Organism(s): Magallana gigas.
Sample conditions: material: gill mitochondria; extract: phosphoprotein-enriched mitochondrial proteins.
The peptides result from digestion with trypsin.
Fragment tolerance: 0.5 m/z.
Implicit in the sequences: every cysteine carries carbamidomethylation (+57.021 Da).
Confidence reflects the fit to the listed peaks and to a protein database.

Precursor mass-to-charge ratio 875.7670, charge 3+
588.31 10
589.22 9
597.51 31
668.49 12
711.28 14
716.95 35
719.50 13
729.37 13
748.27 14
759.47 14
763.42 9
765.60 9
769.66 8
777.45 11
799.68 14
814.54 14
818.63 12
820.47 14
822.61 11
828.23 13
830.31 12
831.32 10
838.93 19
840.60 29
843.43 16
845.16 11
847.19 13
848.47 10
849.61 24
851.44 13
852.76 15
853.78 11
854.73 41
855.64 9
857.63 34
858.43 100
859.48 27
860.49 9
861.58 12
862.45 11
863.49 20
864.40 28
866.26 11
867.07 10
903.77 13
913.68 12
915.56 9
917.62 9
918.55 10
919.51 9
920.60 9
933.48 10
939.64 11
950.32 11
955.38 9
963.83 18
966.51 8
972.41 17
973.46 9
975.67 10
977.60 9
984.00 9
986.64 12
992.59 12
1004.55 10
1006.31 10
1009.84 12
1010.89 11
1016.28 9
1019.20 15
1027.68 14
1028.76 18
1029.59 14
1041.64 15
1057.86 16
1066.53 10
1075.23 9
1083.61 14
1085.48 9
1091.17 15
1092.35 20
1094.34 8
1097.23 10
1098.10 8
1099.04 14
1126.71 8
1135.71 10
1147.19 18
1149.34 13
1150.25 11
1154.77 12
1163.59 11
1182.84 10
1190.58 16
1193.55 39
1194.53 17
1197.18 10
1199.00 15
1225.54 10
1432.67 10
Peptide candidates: {"IELSSSMQTDINLPYLTMDATGPK": "90%"}
Modifications: none
Chemical formula: C113H185N27O40S2
Mass error: +3.0 ppm
Share of listed intensity explained: 27%
Bond coverage: 9 of 23
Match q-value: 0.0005
Measured neutral mass: 2624.279 Da
Stretches of unproven order: I1-L3, S4-M7, Q8-T9, D10-L13, D19-K24
Annotation:
ion	m/z
b8-H2O	858.43
y11	1193.55
b13 2+	716.95
y11 2+	597.51
b8-H2O isotope	859.48
b10 or y20 2+	1092.35
y11 isotope	1194.53
b7	748.27
y8	820.47
y7	719.50
b15 2+	847.19
y17 2+	939.64
b13	1432.67
y6	588.31
y21 2+	1135.71
y9	933.48
b9	977.60
b14 2+	765.60